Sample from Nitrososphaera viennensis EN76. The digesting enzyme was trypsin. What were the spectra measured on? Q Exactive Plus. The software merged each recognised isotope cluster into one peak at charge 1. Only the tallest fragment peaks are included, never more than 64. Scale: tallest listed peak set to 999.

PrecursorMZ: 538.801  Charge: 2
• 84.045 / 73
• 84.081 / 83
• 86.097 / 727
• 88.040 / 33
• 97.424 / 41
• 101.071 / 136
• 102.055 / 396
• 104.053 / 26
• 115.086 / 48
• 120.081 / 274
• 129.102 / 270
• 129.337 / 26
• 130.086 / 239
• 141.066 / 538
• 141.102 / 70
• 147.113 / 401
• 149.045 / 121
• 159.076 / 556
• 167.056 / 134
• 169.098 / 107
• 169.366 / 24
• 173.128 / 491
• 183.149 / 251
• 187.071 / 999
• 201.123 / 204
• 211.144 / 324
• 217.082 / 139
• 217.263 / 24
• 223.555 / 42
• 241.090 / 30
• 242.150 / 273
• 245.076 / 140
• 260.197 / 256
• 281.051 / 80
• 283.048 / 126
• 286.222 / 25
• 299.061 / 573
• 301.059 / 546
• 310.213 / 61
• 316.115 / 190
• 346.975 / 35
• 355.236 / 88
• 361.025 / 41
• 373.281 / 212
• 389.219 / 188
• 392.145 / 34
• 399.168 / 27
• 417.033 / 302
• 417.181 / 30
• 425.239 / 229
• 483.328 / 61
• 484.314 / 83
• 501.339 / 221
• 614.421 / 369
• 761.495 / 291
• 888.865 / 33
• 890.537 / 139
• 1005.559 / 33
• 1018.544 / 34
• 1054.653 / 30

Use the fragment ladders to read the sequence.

From precursor m/z 538.801 and charge 2+, the neutral mass comes to 1075.587 Da.

y ions: C-terminus first, starting mass water plus a proton (19.018):
y1 147.113: +128.095 = K
y2 260.197: +113.084 = L/I
y3 373.281: +113.084 = L/I
y4 501.339: +128.058 = Q
y5 614.421: +113.082 = L/I
y6 761.495: +147.074 = F
y7 890.537: +129.042 = E
y8 1005.559: +115.022 = D
Between the last y ion and the whole peptide (MH+): 71.04 = A

Reading from the N-terminal end, the b series starts at a proton (1.007):
b? 187.071: +186.064 = a gap that may be W, or A + D, or E + G (this step gives no order)
b? 316.115: +129.044 = E

The matched peptide reads ADEFLQLLK and has a calculated mass of 1075.591 Da. Note that the steps do not separate L from I.

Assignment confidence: very strong, 99%
Interpreted peaks: y1 = 147.11; y2 = 260.20; y3 = 373.28; y4 = 501.34; y5 = 614.42; y6 = 761.50; y7 = 890.54; y8 = 1005.56; b2 = 187.07; b3 = 316.12; y1-18 = 129.10; y1-17 = 130.09; y4-18 = 483.33; y4-17 = 484.31; a2 = 159.08; internal DE-28 = 217.08; internal LQ = 242.15; internal DE = 245.08; internal LQL = 355.24; internal FLQ = 389.22; internal DEF = 392.15; Imm-E-18 = 84.05; Imm-K-17 = 84.08; Imm-L/I = 86.10; Imm-D = 88.04; Imm-Q = 101.07; Imm-E = 102.06; Imm-F = 120.08